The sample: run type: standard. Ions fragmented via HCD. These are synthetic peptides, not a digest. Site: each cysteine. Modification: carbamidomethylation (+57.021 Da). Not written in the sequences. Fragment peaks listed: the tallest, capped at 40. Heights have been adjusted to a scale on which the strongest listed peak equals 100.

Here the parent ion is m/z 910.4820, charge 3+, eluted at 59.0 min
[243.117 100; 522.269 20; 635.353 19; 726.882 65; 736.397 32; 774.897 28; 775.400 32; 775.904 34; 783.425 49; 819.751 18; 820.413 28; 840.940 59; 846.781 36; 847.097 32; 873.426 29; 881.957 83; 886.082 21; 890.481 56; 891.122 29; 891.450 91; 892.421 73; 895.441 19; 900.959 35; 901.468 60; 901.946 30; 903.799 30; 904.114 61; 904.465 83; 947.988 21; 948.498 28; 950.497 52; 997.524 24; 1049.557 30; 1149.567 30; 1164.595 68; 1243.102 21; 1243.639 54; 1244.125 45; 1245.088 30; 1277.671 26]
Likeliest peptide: PLRTINLNLCEQLDVDVTLNFNK 0.90
Chemical formula: C119H197N33O38S
Monoisotopic mass: 2728.4218 Da
Mass error: +0.9 ppm
Share of listed intensity explained: 44%
Ions assigned:
522.269  y4
635.353  y5
736.397  y6
950.497  y8
1049.557  y9
1164.595  y10
1277.671  y11
904.465  y15++
726.882  b12++
783.425  b13++
840.940  b14++
890.481  b15++
947.988  b16++
997.524  b17++
895.441  y15-H2O++
881.957  b15-NH3++
948.498  b16++ 13C